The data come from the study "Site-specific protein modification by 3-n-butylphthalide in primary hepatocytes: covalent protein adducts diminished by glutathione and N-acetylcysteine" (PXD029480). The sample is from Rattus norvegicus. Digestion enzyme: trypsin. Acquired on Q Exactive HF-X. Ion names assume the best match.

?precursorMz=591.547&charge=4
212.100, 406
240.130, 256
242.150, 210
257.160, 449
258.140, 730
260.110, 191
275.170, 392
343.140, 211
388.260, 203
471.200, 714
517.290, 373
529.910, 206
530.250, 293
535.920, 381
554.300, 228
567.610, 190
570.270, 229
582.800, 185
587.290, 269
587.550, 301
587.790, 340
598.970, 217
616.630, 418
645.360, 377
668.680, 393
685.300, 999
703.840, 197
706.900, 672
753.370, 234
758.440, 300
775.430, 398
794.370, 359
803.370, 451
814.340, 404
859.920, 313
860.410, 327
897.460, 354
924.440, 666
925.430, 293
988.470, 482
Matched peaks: 212.100 = b2 | 242.150 = internal QL | 257.160 = y2-18 | 258.140 = y2-17 | 275.170 = y2 | 343.140 = b3 | 388.260 = y3 | 471.200 = b4 | 517.290 = y13^3+ | 535.920 = b14^3+ | 570.270 = b5 | 587.290 = parent-17^4+ | 616.630 = b16^3+ | 645.360 = y5 | 685.300 = b6 | 706.900 = y12^2+ | 758.440 = y6 | 775.430 = y13^2+ | 794.370 = b14-18^2+ | 803.370 = b14^2+ | 814.340 = b7 | 859.920 = b15^2+ | 897.460 = y15^2+ | 924.440 = b16^2+ | 988.470 = b17^2+
Proposed peptides:
#1 QT[Dehydrated]MQVDEHARPQTTLEQLQK | likely, 65%
#2 QTMQVDE[Dehydrated]HARPQTTLEQLQK | long shot, 10%
#3 QTMQVD[Dehydrated]EHARPQTTLEQLQK | long shot, 5%
Same sequence; the site is what is uncertain.
Measured neutral mass: 2362.159 Da